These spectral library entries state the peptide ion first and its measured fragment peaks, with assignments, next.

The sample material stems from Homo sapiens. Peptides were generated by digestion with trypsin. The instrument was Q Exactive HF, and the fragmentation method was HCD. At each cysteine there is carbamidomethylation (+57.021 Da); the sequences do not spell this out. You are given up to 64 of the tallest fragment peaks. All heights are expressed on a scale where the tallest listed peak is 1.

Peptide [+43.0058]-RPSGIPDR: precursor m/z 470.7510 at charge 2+
120.081 [0.04]
129.102 [0.05]
130.085 [0.03]
133.042 [0.02]
136.075 [0.09]
140.081 [0.03]
141.065 [0.03]
147.112 [0.03]
157.108 [0.08] y1-H2O
158.092 [0.07] y1-NH3
169.096 [0.02]
171.112 [0.02] internal GI
173.128 [0.06]
175.118 [0.77] y1
175.136 [0.02]
183.087 [0.07]
185.055 [0.03]
185.091 [0.03] internal PS
199.053 [0.02]
199.106 [0.03]
200.113 [0.20] b1
201.122 [0.07]
212.103 [0.05]
213.086 [0.04] internal PD
230.112 [0.03]
231.060 [0.03]
242.112 [0.02] internal PSG
244.164 [0.02]
249.158 [0.06]
270.144 [0.03]
272.169 [0.06]
273.119 [0.03] y2-NH3
298.677 [0.03]
327.163 [0.03]
327.202 [0.03]
338.672 [0.03]
355.197 [0.03] internal PSGI
370.170 [0.19] y3-NH3
371.197 [0.12] y7++
387.197 [0.12] y3
407.164 [0.03]
419.724 [0.03]
440.242 [0.05]
440.734 [0.21]
449.246 [1.00]
462.236 [0.64] p-NH3++
483.302 [0.03]
499.294 [0.04]
509.280 [0.03]
511.296 [0.06]
526.305 [0.09] a5
537.273 [0.05] b5-NH3
554.302 [0.09] b5
557.303 [0.06] y5
596.349 [0.14]
644.334 [0.10] y6
651.383 [0.04]
694.396 [0.03]
706.352 [0.05]
723.375 [0.21] y7-H2O
741.385 [0.39] y7
749.353 [0.14] b7-NH3
766.380 [0.16] b7
838.434 [0.03]
Assignment confidence: 0.90